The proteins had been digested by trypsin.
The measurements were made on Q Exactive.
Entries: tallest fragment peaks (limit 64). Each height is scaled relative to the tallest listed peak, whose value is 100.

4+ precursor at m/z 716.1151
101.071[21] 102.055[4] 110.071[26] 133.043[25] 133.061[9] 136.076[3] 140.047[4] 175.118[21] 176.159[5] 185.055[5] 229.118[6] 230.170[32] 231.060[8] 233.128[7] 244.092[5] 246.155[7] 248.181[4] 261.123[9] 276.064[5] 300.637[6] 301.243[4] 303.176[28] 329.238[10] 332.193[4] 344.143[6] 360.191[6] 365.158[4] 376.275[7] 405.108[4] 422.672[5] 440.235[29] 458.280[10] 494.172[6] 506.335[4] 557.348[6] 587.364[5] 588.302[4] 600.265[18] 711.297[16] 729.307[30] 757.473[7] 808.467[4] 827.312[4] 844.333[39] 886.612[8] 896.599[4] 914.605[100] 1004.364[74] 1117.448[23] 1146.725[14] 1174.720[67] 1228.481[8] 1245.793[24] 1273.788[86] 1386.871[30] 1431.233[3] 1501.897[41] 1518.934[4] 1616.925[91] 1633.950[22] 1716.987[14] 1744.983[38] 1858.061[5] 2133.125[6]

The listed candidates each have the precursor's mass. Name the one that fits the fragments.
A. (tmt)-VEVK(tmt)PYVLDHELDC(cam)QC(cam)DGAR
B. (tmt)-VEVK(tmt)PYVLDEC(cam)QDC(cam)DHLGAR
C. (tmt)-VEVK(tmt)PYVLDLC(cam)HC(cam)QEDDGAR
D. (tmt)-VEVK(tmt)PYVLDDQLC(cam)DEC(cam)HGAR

Option: D; peptide: (tmt)-VEVK(tmt)PYVLDDQLC(cam)DEC(cam)HGAR. Matched fragment ions of the b and y series: 12 for A, 12 for B, 12 for C and 25 for D.

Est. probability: 99%
Annotated peaks: 175.12 = y1; 246.16 = y2; 303.18 = y3; 440.24 = y4; 600.27 = y5; 300.64 = y5 2+; 729.31 = y6; 365.16 = y6 2+; 844.33 = y7; 422.67 = y7 2+; 1004.36 = y8; 1117.45 = y9; 329.24 = b1; 458.28 = b2; 557.35 = b3; 914.61 = b4; 506.34 = b5 2+; 1174.72 = b6; 1273.79 = b7; 1386.87 = b8; 1501.90 = b9; 1616.93 = b10; 1744.98 = b11; 1858.06 = b12; 2133.13 = b14; 711.30 = y6-H2O; 827.31 = y7-NH3; 494.17 = y8-NH3 2+; 1228.48 = y10-NH3; 896.60 = b4-H2O; 301.24 = a1; 886.61 = a4; 1146.73 = a6; 1245.79 = a7; 1716.99 = a11; 229.12 = internal EV; 231.06 = internal DD; 233.13 = internal PY-CO; 244.09 = internal DQ; 261.12 = internal PY; 276.06 = internal C(cam)D; 344.14 = internal LDD; 360.19 = internal PYV; 405.11 = internal C(cam)DE; 588.30 = internal PYVLD; 101.07 = immonium Q; 102.06 = immonium E; 110.07 = immonium H; 133.04 = immonium C(cam); 136.08 = immonium Y; 230.17 = cleaved tag